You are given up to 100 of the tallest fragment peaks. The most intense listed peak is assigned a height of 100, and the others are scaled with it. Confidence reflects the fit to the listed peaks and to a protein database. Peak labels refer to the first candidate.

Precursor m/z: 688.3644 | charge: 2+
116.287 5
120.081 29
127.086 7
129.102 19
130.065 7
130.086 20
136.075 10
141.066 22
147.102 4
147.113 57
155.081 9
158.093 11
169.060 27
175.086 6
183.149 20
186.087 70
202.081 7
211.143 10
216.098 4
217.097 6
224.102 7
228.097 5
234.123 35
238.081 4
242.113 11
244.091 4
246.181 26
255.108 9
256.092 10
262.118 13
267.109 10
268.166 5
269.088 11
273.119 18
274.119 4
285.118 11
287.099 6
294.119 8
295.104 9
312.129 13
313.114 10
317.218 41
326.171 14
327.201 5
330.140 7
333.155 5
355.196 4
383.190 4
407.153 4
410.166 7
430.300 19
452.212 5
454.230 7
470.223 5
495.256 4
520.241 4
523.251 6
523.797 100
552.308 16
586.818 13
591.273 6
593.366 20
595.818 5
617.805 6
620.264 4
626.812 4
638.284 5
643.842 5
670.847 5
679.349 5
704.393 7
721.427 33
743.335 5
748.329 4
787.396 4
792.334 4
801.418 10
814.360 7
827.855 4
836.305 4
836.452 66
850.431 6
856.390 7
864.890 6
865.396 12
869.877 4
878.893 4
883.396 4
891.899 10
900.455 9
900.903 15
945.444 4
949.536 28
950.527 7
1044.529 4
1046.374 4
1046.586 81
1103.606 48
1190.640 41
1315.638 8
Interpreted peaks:
mz,ion
147.113,y1
246.181,y2
317.218,y3
430.300,y4
593.366,y5
721.427,y6
836.452,y7
949.536,y8
1046.586,y9
523.797,y9^2
1103.606,y10
552.308,y10^2
1190.640,y11
595.818,y11^2
186.087,b2
273.119,b3
330.140,b4
129.102,y1-18
130.086,y1-17
704.393,y6-17
586.818,y11-18^2
643.842,y12-18^2
169.060,b2-17
255.108,b3-18
256.092,b3-17
312.129,b4-18
313.114,b4-17
410.166,b5-17
523.251,b6-17
638.284,b7-17
158.093,a2
127.086,int. GP-28
155.081,int. GP
183.149,int. PL-28
202.081,int. NS
211.143,int. PL
216.098,int. DQ-28
224.102,int. SGP-18
242.113,int. SGP
244.091,int. DQ
268.166,int. GPL
326.171,int. PLD
355.196,int. SGPL
383.190,int. GPLD
407.153,int. DQY
454.230,int. PLDQ
520.241,int. LDQY
136.075,Imm-Y
Suggested sequence: ANSGPLDQYLAVK 0.99
PTMs: none | Calculated monoisotopic mass: 1374.7143 Da | Share of listed intensity explained: 71% | Cleavages seen: 11 of 12 | Protein match: ACT domain-containing protein (AXG93_3491s1010, A0A176VPN1) | Position in protein: 695-707

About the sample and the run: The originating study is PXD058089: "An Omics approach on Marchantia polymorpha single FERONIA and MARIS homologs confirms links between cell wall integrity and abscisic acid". Biological source: Marchantia polymorpha. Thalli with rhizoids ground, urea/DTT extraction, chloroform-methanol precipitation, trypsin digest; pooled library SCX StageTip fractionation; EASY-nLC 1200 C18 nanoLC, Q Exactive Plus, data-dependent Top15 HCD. The sample: run type: fraction series; material: thallus with rhizoids; pooled conditions: Tak-1, Tak-2, Mpfer-1, Mpmri-1; extract: strong cation exchange fractionation; fraction: SCX fraction 5. Digestion was done with trypsin. Spectra were recorded on Q Exactive Plus using HCD fragmentation.